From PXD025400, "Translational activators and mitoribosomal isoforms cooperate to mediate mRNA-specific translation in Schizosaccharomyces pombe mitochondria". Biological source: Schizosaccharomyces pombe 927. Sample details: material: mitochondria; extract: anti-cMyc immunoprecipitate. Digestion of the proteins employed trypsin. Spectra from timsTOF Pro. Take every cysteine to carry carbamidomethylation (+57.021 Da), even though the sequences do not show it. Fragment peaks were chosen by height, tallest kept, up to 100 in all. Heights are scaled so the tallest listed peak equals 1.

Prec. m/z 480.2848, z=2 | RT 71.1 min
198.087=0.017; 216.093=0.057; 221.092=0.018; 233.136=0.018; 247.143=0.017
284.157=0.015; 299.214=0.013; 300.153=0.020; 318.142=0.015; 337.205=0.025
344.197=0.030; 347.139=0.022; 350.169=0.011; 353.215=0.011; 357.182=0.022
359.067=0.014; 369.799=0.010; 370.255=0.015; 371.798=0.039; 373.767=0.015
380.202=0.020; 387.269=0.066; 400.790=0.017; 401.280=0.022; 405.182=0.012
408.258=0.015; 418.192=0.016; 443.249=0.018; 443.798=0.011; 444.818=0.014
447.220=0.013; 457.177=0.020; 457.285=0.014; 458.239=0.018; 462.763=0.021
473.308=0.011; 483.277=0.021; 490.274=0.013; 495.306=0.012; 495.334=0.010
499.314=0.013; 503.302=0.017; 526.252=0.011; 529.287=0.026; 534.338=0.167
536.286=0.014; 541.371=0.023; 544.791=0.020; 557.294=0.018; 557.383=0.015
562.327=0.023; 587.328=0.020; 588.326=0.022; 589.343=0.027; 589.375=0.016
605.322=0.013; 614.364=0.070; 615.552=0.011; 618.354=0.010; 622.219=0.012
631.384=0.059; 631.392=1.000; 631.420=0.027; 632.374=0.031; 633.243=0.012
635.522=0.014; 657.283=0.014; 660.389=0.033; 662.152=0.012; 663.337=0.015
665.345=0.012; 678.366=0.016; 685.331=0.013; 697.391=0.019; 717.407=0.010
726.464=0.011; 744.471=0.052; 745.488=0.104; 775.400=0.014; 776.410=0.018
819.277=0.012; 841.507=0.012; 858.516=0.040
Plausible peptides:
1) TNIPFVLR (prob. 99%)
PTMs: none
Formula: C45H74N12O11
Calculated monoisotopic mass: 958.5600 Da
Mass error: -5.2 ppm
Intensity explained: 51%
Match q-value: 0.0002
From protein: Pyruvate carboxylase (pyr1, Q9UUE1)
Protein positions: 455-462
Species: Schizosaccharomyces pombe
Order taken from the database: V6-R8
Identified fragments: b2-H2O at 198.087, int. FV at 247.143, int. PFV at 344.197, y3 at 387.269, y4 at 534.338, y5-NH3 at 614.364, y5 at 631.392, y6 at 744.471, y7 at 858.516